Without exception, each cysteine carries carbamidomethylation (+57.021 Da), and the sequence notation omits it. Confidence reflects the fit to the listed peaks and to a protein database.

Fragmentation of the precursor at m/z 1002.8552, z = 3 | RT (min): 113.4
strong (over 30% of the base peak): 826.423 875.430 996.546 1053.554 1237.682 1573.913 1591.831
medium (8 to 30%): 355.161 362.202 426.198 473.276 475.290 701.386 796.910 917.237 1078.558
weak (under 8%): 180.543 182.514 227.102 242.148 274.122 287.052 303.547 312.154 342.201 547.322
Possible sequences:
* LCEPVYLVEIQAPEQALGGIYSTLNTK - 0.90
Mods: only the fixed ones; Error: +0.6 ppm; Explained intensity: 76%; Bond coverage: 9 of 26; Organism: Chlamydomonas reinhardtii; Neutral mass: 3005.544 Da
Identified fragments: 227.102 = internal EP | 242.148 = internal IQ | 274.122 = b2 | 342.201 = internal LVE | 355.161 = internal PEQ | 362.202 = y3 | 426.198 = internal QAPE | 473.276 = internal PVYL | 475.290 = y4 | 701.386 = internal PVYLVE | 826.423 = y7 | 875.430 = b7 | 996.546 = y9 | 1053.554 = y10 | 1237.682 = y12 | 1591.831 = y15

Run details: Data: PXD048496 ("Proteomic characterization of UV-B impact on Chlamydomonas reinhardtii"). Organism of origin: Chlamydomonas reinhardtii. Conditions of this sample: material: cells, membrane-enriched pellet; treatment: UV-B; time: 16 h; medium: High Salt Medium. Peptides were produced with trypsin as the protease. Instrument used: Q Exactive HF.